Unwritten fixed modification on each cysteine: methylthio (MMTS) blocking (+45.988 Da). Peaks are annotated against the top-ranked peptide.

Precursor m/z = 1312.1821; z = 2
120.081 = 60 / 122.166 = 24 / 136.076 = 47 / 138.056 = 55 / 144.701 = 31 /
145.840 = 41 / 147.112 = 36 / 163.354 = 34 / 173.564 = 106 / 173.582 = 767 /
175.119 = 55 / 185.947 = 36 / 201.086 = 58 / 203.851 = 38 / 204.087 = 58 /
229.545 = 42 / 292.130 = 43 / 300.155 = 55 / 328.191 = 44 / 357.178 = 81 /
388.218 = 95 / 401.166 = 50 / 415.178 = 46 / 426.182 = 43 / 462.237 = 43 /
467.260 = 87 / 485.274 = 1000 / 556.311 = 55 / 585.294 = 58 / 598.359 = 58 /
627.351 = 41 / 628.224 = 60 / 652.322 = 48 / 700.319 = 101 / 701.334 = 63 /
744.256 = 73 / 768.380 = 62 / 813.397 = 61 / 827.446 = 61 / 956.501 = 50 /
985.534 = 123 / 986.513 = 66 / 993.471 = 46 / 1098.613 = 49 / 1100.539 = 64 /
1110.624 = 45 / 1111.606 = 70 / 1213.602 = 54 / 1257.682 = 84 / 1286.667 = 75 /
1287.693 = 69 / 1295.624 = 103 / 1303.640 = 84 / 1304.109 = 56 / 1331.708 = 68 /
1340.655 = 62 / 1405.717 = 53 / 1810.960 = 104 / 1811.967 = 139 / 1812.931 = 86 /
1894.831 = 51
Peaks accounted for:
y1+ +K: 147.112
y4+ +PSG: 388.218
y5+ +P: 485.274
y6+ +L: 598.359
y11+: 1110.624
y12+ +F: 1257.682
y17+: 1810.960
b2+ +AE: 201.086
b3+ +V: 300.155
b7+: 700.319
b8+ +L: 813.397
y5-H2O+: 467.260
internal LDDG: 401.166
imm. F: 120.081
y17+ M+1: 1811.967
Interpretation: AEVLDDGLPEDVLFGNLDLLPPSGK
Posterior probability: 90%
Other candidates: none in contention
Mods: none
Monoisotopic mass: 2622.3429 Da
Source protein: Cell cycle and apoptosis regulator protein 2 (Ccar2, Q8VDP4)
Protein positions: 763-787
Species: Mus musculus
Precursor neutral mass: 2622.350 Da
Residues the ladder does not order: A1-E2, L4-G7, P9-L13, G15-L19, P22-G24

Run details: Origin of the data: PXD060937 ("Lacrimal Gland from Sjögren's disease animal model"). The origin of the sample is Mus musculus. Sample details: material: lacrimal gland; strain: NOR/LtJ (NOD-derived); health: Sjögren's disease model (dry eye); time: 38 weeks of age; extract: urea lysate, S-Trap tryptic digest. Protein digestion was performed with trypsin. Instrument used: Orbitrap Fusion ETD. Fragmentation used: HCD.